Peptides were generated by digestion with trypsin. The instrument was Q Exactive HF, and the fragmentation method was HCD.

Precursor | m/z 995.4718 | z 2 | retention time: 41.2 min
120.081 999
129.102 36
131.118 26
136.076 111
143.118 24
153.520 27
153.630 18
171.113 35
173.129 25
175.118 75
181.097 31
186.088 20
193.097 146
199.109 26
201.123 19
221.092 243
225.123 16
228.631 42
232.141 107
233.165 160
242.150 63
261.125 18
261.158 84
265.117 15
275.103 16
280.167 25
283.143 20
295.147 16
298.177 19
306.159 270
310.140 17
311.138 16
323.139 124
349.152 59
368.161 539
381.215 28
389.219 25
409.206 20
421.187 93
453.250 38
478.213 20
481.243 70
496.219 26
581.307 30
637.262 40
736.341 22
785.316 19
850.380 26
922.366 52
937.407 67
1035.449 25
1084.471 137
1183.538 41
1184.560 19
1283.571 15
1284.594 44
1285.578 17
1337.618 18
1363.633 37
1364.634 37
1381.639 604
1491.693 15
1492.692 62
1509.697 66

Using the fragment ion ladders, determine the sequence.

Precursor m/z 995.4718 at 2+ works out to 1988.929 Da neutral mass.

y ladder, starting at 19.018 for water plus a proton, read from the C-terminus:
y1 175.118: +156.100 = R
y2 306.159: +131.041 = M
y3 421.187: +115.028 = D
y5 637.262: +216.075 = a gap that may be D + T, or E + S (this step gives no order)
y7 850.380: +213.118 = a gap that may be G + R, or N + V (this step gives no order)
y8 937.407: +87.027 = S
y9 1084.471: +147.064 = F
y10 1183.538: +99.067 = V
y11 1284.594: +101.056 = T
y12 1381.639: +97.045 = P
y13 1509.697: +128.058 = Q
Remainder from the last y ion to MH+: 480.24 = a gap (residues unknown)

Starting from a proton (1.007), the b series reads from the N-terminus:
b2 221.092: +220.085 = a gap that may be G + Y (this step gives no order)
b3 368.161: +147.069 = F
b4 481.243: +113.082 = L/I

Together the steps give [220.085]FLQPTVFS[213.118][216.075]DMR, with each open stretch written as its mass. L = Leu or Ile.

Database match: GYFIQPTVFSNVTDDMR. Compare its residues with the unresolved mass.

The gap of 220.085 is GY, calculated 220.085.
The gap of 213.118 is NV, calculated 213.111.
The gap of 216.075 is TD, calculated 216.075.
Peptide mass: 1988.930 Da (calculated).

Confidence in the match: 0.99
Annotated peaks: {"imm F": 120.08, "y12+": 1381.64, "b3+": 368.16, "y2+": 306.16, "b2+": 221.09, "FI-CO internal": 233.17, "a2+": 193.10, "y9+": 1084.47, "imm Y": 136.08, "y3+": 421.19, "FI internal": 261.16, "y1+": 175.12, "b4+": 481.24, "y8+": 937.41, "y13+": 1509.70, "IQ internal": 242.15, "y13-NH3+": 1492.69, "FSN internal": 349.15, "y11+": 1284.59, "y10+": 1183.54, "y5+": 637.26, "a4+": 453.25, "y12-H2O+ isotope": 1364.63, "y12-H2O+": 1363.63, "PT-CO internal": 171.11, "PT-H2O internal": 181.10, "PT internal": 199.11, "y7+": 850.38, "PTV-H2O internal": 280.17, "FIQ internal": 389.22, "TV-CO internal": 173.13, "YF-CO internal": 283.14, "PTV internal": 298.18, "TV internal": 201.12, "YF internal": 311.14, "y13-H2O+": 1491.69}